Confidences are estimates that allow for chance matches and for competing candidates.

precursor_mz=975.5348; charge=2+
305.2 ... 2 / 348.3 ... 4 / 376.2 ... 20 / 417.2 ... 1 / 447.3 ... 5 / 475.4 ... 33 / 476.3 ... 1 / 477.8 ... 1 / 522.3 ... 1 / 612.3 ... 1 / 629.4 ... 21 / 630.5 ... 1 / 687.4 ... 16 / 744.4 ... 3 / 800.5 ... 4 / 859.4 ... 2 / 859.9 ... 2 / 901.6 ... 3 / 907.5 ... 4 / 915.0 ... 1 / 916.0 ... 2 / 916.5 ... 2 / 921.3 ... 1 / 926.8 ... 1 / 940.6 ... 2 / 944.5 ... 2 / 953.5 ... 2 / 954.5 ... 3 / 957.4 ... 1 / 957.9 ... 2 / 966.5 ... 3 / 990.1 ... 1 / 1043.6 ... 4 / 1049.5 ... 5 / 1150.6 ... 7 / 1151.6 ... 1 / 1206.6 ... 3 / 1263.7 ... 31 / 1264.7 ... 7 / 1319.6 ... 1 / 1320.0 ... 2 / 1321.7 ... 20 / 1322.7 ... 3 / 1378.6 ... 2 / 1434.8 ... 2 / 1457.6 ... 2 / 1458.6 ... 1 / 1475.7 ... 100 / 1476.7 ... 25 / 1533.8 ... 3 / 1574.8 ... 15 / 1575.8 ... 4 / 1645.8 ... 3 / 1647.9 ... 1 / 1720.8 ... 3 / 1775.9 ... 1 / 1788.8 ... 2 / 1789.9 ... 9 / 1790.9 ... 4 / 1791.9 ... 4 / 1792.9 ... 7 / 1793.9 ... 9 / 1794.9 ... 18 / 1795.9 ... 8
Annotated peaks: 417.2 is y4, 629.4 is y6, 744.4 is y7, 907.5 is y8, 1049.5 is y10, 1150.6 is y11, 1263.7 is y12, 1378.6 is y13, 1475.7 is y14, 1574.8 is y15, 376.2 is b1, 475.4 is b2, 687.4 is b4, 800.5 is b5, 901.6 is b6, 1043.6 is b8, 1206.6 is b9, 1321.7 is b10, 1434.8 is b11, 1533.8 is b12, 1647.9 is b13, 1457.6 is y14-H2O, 954.5 is b7-H2O, 348.3 is a1, 447.3 is a2, 966.5 is precursor-H2O²⁺, 476.3 is b2 M+1, 630.5 is y6 M+1, 1151.6 is y11 M+1, 1264.7 is y12 M+1, 1322.7 is b10 M+1, 1458.6 is y14-H2O M+1, 1476.7 is y14 M+1, 1575.8 is y15 M+1
Putative peptide: [+304.2071]-AVPDLTAAYDLVNAGR (0.99)
PTMs: a TMTpro tag on the N-terminus
Share of listed intensity explained: 79%
Bonds covered: 12 of 15
Measured neutral mass: 1949.055 Da
Order not fixed by the main ion series: A14-R16

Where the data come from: The sample under study is from Streptomyces formicae. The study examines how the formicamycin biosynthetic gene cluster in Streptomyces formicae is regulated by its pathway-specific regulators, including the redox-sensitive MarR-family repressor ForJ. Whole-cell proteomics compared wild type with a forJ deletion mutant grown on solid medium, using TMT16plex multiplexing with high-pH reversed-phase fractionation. Experimental condition: material: whole-cell biomass; medium: SFM agar; time: 5 days growth. The digesting enzyme was trypsin. Fragmentation was carried out by CID, with Orbitrap Eclipse as the instrument. Fragment m/z values are accurate only to about 0.5.